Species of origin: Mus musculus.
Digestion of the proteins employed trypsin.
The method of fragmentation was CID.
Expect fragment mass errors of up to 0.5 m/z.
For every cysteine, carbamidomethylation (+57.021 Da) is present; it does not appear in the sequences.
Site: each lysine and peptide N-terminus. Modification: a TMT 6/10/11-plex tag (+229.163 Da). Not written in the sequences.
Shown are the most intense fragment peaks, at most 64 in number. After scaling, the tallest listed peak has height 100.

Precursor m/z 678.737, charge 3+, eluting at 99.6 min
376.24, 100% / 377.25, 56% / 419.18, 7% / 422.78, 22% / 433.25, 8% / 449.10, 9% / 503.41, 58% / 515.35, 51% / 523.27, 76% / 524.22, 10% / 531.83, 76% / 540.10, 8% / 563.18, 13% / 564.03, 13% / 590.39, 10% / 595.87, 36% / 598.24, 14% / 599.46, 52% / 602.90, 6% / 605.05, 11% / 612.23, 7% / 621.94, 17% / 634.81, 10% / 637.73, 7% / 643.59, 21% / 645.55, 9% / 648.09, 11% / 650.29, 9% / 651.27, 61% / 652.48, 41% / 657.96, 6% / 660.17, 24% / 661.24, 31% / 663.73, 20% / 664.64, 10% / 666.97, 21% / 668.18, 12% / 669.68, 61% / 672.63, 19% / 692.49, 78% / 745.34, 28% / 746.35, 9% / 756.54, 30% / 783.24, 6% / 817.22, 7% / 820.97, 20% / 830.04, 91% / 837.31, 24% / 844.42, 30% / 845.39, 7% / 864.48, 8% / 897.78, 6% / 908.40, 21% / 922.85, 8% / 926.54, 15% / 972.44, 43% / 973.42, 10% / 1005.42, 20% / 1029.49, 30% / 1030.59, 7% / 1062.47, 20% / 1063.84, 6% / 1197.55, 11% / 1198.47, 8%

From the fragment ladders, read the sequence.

Precursor neutral mass is 2033.189 Da (m/z 678.737, charge state 3+).

y ions in order from the C-terminus, measured from water plus a proton (19.018):
y1 376.24: +357.22 = K(+229.16)
y2 523.27: +147.03 = F
y3 651.27: +128.00 = Q
y4 837.31: +186.04 = W
y5 908.40: +71.09 = A
y6 1005.42: +97.02 = P
y7 1062.47: +57.05 = G
From the last y ion up to MH+: 971.73 = residues left unassigned

b series, N-terminal end first, starting from the mass of a proton (1.007):
b? 598.24: +597.23 = residues left unassigned
b? 745.34: +147.10 = F
b? 844.42: +99.08 = V
b? 972.44: +128.02 = Q
b? 1029.49: +57.05 = G
b? 1197.55: +168.06 = a gap, perhaps A + P

These steps get as far as [597.23 Da]FVQGPAWQFK, leaving the gaps open.

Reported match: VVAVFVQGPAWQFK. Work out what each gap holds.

597.23: [TMT6plex]-VVAV, 597.405 by calculation
Total: 2033.187 Da calculated, 2033.189 Da from the precursor.

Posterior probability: 99%
Peak labels: 376.24 y(1) | 419.18 y(4) 2+ | 422.78 b(6) 2+ | 503.41 y(6) 2+ | 515.35 b(8) 2+ | 523.27 y(2) | 524.22 y(2) M+1 | 531.83 y(7) 2+ | 564.03 b(9) 2+ | 590.39 b(10)-H2O 2+ | 595.87 y(8) 2+ | 598.24 b(4) | 599.46 b(10) 2+ | 645.55 y(9) 2+ | 651.27 y(3) | 672.63 p-H2O 3+ | 692.49 b(11) 2+ | 745.34 b(5) | 746.35 b(5) M+1 | 756.54 b(12) 2+ | 820.97 b(13)-H2O 2+ | 830.04 b(13) 2+ | 837.31 y(4) | 844.42 b(6) | 845.39 b(6) M+1 | 908.40 y(5) | 972.44 b(7) | 973.42 b(7) M+1 | 1005.42 y(6) | 1029.49 b(8) | 1030.59 b(8) M+1 | 1062.47 y(7) | 1197.55 b(10) | 1198.47 b(10) M+1